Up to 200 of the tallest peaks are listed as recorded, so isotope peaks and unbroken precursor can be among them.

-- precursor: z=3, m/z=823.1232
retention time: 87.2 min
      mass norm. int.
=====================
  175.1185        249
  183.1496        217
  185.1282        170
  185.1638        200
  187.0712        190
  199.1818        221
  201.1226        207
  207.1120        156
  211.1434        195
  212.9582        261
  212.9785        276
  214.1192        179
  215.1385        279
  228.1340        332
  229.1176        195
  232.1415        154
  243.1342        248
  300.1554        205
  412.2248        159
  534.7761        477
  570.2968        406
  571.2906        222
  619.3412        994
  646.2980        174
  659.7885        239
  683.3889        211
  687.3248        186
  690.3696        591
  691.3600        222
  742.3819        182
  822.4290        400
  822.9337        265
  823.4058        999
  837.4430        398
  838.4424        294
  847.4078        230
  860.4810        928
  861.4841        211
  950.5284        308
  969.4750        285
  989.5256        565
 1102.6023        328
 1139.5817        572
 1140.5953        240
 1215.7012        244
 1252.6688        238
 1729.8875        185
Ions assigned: 619.3412 -> y6; 690.3696 -> y7 +A; 860.4810 -> y9 +GL; 989.5256 -> y10 +E; 1102.6023 -> y11 +L; 1215.7012 -> y12 +L; 201.1226 -> b2 +LS; 969.4750 -> b10; 1139.5817 -> b12 +VA; 1252.6688 -> b13 +L; 183.1496 -> int(PL-CO); 185.1282 -> int(AL); 187.0712 -> int(EG); 211.1434 -> int(PL); 215.1385 -> int(LE-CO); 228.1340 -> int(AGV); 243.1342 -> int(LE); 300.1554 -> int(LEG); 861.4841 -> y9+i
Proposed peptide: LSNNPLMAAGVALLLEGLAGNTSLK
Match probability: 90%
Mass error: -1.5 ppm
Share of listed intensity explained: 48%
Bonds covered: 9 of 24
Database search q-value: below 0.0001
Protein match: NLR family member X1 (NLRX1, A7MB19)
Residues: 784-808
Species: Bos taurus
Precursor neutral mass: 2466.348 Da
Residues whose order the peaks leave open: L1-S2, N3-G10, V11-A12, G17-L18, G20-K25

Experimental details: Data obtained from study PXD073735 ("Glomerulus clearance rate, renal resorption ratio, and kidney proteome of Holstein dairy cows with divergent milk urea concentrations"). The sample originates from Bos taurus. Sample conditions: strain: German Holstein; material: kidney cortex and medulla; medium: total mixed ration, 15% crude protein. The sample was digested using trypsin. Analysis was carried out on Q Exactive HF.